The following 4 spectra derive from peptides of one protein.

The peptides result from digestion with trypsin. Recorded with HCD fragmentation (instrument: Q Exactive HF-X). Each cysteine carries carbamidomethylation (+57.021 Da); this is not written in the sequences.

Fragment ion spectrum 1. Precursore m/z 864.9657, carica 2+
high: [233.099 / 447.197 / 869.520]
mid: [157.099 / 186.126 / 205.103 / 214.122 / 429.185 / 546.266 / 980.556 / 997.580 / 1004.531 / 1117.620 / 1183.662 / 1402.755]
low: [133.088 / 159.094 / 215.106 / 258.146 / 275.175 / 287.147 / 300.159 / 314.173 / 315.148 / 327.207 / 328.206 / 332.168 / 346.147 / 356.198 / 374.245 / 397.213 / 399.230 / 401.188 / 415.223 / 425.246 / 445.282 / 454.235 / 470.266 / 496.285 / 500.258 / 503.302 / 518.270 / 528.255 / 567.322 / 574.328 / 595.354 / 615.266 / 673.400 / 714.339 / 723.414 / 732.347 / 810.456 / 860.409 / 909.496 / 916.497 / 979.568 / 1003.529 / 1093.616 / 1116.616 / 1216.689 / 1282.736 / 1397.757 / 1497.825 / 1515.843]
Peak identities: 869.520: y8+ | 233.099: b2+ | 447.197: b4+ | 1183.662: y10+ | 205.103: a2+ | 997.580: y9+ | 980.556: y9-NH3+ | 546.266: b5+ | 429.185: b4-H2O+ | 574.328: y5+ | 673.400: y6+ | 496.285: internal PVVEA | 445.282: y4+ | 595.354: internal PVVEAV | 528.255: b5-H2O+ | 518.270: a5+ | 315.148: internal WQ | 1397.757: y12+ | 332.168: b3+ | 732.347: b6+ | 159.094: immonium W | 374.245: y3+ | 300.159: internal VEA | 275.175: y2+ | 346.147: internal MVD | 500.258: internal VDVW | 1282.736: y11+ | 399.230: internal VVEA | 860.409: b7+ | 425.246: internal PVVE | 314.173: internal VDV | 714.339: b6-H2O+ | 401.188: internal DVW | 979.568: y9-H2O+ | 258.146: y2-NH3+ | 215.106: internal VD
Best match: TMVDVWQPVVEAVQK - 99%
Another precursor seems to contribute: NVIGEVLSNEGLSQLR [z=2] - 214.122: b2+ | 327.207: b3+ | 503.302: y4+ | 916.497: y8+ | 1003.529: y9+ | 1116.616: y10+

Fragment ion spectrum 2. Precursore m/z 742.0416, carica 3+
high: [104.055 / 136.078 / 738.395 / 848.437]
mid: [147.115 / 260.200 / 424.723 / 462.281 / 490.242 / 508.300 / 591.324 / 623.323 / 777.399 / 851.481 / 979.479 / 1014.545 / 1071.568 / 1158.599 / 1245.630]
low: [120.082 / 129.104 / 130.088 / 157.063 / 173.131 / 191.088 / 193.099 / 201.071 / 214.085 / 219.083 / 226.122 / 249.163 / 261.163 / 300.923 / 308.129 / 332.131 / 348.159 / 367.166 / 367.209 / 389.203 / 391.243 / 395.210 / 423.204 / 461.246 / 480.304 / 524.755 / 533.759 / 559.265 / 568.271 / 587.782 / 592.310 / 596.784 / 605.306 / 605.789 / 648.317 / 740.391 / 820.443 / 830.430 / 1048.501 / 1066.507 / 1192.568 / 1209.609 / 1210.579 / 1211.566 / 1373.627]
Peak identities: 848.437: b9+ | 104.055: immonium M | 738.395: y6+ | 136.078: immonium Y | 851.481: y7+ | 623.323: b6+ | 1071.568: y9+ | 424.723: b9++ | 1158.599: y10+ | 1245.630: y11+ | 462.281: y4+ | 979.479: b10+ | 591.324: y5+ | 777.399: b8+ | 1014.545: y8+ | 147.115: y1+ | 508.300: b5+ | 260.200: y2+ | 490.242: b10++ | 391.243: y3+ | 1210.579: b13+ | 348.159: internal FEA | 533.759: b11++ | 423.204: internal GHID | 395.210: b4+ | 596.784: b13-H2O++ | 524.755: b11-H2O++ | 173.131: a2+ | 830.430: b9-H2O+ | 226.122: internal PGA | 820.443: a9+ | 308.129: internal SGY | 130.088: y1-NH3+ | 389.203: b8++ | 201.071: internal MS-H2O | 219.083: internal MS | 129.104: y1-H2O+ | 605.789: b13++ | 1048.501: b11-H2O+ | 1373.627: b14+ | 120.082: immonium F | 461.246: internal LFEA | 1066.507: b11+ | 605.306: b6-H2O+ | 568.271: b12-H2O++ | 261.163: internal LF | 191.088: internal MS-CO | 332.131: internal EAM
Best match: SIGHIDPGAMSSGYLFEAMLK - 99%

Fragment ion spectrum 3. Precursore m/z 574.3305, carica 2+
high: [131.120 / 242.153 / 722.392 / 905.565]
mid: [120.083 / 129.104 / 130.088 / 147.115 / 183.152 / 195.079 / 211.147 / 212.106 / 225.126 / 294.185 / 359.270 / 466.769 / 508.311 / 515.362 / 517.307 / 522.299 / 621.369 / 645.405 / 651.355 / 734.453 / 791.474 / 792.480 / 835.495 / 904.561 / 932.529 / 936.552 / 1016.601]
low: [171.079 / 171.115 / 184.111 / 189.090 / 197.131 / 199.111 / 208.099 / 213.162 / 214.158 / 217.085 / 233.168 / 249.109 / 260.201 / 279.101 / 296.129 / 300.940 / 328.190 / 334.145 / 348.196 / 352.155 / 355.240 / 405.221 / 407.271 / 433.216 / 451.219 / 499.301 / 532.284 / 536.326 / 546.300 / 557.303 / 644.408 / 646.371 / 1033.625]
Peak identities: 621.369: y5+ | 147.115: y1+ | 120.083: immonium F | 522.299: y4+ | 294.185: y2+ | 734.453: y6+ | 936.552: y8+ | 212.106: b2+ | 129.104: y1-H2O+ | 517.307: y9++ | 195.079: b2-NH3+ | 130.088: y1-NH3+ | 407.271: y3+ | 184.111: a2+ | 328.190: internal LVD | 296.129: b3-NH3+
Best match: NPTTLVDIFK - 99%

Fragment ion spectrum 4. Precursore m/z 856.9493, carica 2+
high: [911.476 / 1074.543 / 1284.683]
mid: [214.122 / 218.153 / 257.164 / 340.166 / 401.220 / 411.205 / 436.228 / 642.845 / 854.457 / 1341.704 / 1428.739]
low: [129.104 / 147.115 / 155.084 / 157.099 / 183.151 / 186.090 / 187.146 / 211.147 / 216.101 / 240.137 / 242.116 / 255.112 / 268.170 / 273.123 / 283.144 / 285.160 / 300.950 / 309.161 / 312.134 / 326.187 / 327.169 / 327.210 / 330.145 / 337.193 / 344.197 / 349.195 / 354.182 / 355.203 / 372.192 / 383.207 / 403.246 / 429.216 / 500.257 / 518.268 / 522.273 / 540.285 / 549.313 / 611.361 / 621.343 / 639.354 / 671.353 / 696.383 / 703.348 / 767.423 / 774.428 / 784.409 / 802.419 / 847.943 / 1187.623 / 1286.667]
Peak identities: 911.476: y9+ | 1074.543: y10+ | 1284.683: y12+ | 436.228: y4+ | 1341.704: y13+ | 214.122: b3+ | 257.164: a4+ | 1428.739: y14+ | 642.845: y12++ | 218.153: y2+ | 401.220: a6+ | 411.205: b6-H2O+ | 854.457: y8+ | 696.383: y6+ | 285.160: b4+ | 549.313: y5+ | 429.216: b6+ | 354.182: b5-H2O+ | 767.423: y7+ | 273.123: internal GGAS | 1187.623: y11+ | 183.151: internal PL-CO | 147.115: y1+ | 211.147: internal PL | 129.104: a2+ | 639.354: b8+ | 802.419: b9+ | 349.195: y3+ | 355.203: internal SGPL | 186.090: internal GGA | 157.099: b2+ | 344.197: a5+ | 621.343: b8-H2O+ | 611.361: a8+ | 518.268: internal PLYGS | 268.170: internal GPL | 372.192: b5+ | 242.116: internal SGP | 784.409: b9-H2O+ | 155.084: internal GP | 216.101: internal GAS | 847.943: parent-H2O++ | 774.428: a9+ | 671.353: y13++
Best match: VGGASGPLYGSAFISMAK - 99%

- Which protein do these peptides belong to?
  phosphoenolpyruvate--glycerone phosphotransferase (dhaL, A0A2R8A430, Carnobacterium divergens).

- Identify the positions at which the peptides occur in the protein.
  NPTTLVDIFK (55-64), VGGASGPLYGSAFISMAK (74-91), TMVDVWQPVVEAVQK (122-136), SIGHIDPGAMSSGYLFEAMLK (168-188).

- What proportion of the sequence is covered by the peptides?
  The coverage comes to 64 of 193 residues, or 33%.